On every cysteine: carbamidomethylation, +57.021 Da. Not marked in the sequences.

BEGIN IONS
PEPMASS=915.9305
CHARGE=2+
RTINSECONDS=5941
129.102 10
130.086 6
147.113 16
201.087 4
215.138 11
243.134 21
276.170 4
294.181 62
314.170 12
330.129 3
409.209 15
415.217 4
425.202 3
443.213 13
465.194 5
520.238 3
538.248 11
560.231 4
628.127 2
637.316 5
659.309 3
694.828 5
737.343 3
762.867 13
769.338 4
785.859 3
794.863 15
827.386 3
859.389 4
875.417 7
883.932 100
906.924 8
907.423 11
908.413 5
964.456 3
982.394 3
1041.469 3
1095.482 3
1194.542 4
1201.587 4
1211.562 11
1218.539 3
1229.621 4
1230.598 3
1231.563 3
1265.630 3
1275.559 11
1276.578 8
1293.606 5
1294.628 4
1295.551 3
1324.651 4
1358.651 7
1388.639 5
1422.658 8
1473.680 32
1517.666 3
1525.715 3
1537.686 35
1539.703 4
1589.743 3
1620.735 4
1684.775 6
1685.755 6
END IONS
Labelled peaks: none made
Proposed peptide: no confident match

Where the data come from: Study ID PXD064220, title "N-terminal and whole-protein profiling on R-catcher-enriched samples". Source organism: Homo sapiens. Sample details: material: cell line lysate, R-catcher-enriched proteins; treatment: R-catcher pull-down (N-terminal arginylation binder); extract: whole-protein tryptic digest, high-pH RPLC fractionated; fraction: high-pH fraction 03. Proteolytic enzyme: trypsin. Tandem mass spectra were obtained on Q Exactive by means of HCD fragmentation.